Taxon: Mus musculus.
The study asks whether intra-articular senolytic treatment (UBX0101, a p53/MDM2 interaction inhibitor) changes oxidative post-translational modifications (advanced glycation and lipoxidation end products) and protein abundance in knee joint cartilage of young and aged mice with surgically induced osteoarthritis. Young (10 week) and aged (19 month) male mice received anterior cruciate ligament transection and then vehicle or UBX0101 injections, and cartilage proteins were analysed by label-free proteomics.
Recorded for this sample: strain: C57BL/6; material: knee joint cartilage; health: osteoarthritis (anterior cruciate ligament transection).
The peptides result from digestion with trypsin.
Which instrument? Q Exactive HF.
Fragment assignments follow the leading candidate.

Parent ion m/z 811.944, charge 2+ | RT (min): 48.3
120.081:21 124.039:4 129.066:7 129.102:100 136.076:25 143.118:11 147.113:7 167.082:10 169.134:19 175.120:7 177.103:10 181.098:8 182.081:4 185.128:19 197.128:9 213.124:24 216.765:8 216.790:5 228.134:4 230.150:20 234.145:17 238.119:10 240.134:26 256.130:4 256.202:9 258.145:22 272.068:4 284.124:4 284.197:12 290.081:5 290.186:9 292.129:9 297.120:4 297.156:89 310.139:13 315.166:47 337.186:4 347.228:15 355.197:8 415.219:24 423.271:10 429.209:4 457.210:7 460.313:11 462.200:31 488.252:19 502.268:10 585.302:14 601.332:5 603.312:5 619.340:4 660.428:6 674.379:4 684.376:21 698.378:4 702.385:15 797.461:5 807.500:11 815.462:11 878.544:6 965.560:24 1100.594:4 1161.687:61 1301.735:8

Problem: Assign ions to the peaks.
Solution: 147.113: y(1), 234.145: y(2), 347.228: y(3), 460.313: y(4), 660.428: y(6), 807.500: y(7), 878.544: y(8), 965.560: y(9), 1161.687: y(11), 258.145: b(3), 315.166: b(4), 462.200: b(5), 674.379: y(13)-H2O++, 240.134: b(3)-H2O, 297.156: b(4)-H2O, 129.102: a(2), 230.150: a(3), 169.134: internal PV-CO, 197.128: internal PV, 355.197: internal PVSA, 502.268: internal PVSAF, 603.312: internal PVSAFT, 120.081: immonium F

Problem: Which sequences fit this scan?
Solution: GVTGM[+15.9949]PVSAFTVILSK
Assignment confidence: firm

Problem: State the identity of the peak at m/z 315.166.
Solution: The annotation at m/z 315.166 is b(4), which stands for the first 4 residues (GVTG), charge 1+.

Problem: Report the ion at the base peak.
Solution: That's a(2) at m/z 129.102, in other words the first 2 residues (GV), charge 1+, minus CO.

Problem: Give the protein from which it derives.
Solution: Collagen alpha-1(X) chain (Col10a1, Q05306), residues 545 to 560.

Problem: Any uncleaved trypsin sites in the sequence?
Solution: None present.